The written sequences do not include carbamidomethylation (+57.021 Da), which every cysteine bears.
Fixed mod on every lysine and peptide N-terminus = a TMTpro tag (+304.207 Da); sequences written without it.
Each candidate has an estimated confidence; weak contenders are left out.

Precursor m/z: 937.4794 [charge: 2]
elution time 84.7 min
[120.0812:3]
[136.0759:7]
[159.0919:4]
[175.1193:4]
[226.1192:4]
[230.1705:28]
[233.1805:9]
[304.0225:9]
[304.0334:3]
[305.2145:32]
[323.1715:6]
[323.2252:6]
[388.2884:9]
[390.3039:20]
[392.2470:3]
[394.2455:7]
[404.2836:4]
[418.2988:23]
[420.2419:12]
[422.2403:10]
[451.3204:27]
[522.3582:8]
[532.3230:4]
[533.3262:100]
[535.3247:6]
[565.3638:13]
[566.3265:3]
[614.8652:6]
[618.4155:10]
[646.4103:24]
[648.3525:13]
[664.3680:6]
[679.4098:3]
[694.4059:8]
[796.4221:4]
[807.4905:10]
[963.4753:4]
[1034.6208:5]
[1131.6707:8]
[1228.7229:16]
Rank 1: DLDWEEEMAK
Conf.: very high, 99%
Modified residues: only the fixed ones
Chemical formula: C70[13C]14H130N14[15N]4O27S
Theoretical neutral mass: 1872.9425 Da
Precursor mass error: +1.0 ppm
Bond coverage: 6 of 9
Organism: Rattus norvegicus
Order not shown by the fragments: W4-E5, E6-M8
Fragment ions: 159.0919 = immonium W, 305.2145 = cleaved tag, 392.2470 = a(1)+, 420.2419 = b(1)+, 451.3204 = y(1)+, 522.3582 = y(2)+, 533.3262 = b(2)+, 648.3525 = b(3)+, 963.4753 = b(5)+
Likely interfering peptide: IDIPPGAVLENK (2+), giving 565.3638 = y(2)+, 646.4103 = b(3)+, 694.4059 = y(3)+, 807.4905 = y(4)+, 1034.6208 = y(7)+, 1131.6707 = y(8)+, 1228.7229 = y(9)+

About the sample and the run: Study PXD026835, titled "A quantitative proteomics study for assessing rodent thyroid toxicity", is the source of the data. Sample source (organism): Rattus norvegicus. Experimental condition: strain: Wistar (RjHan:WI), male; material: liver; fraction: 1. Digested with trypsin. The mass spectrometer used was Q Exactive HF, with HCD as the fragmentation method.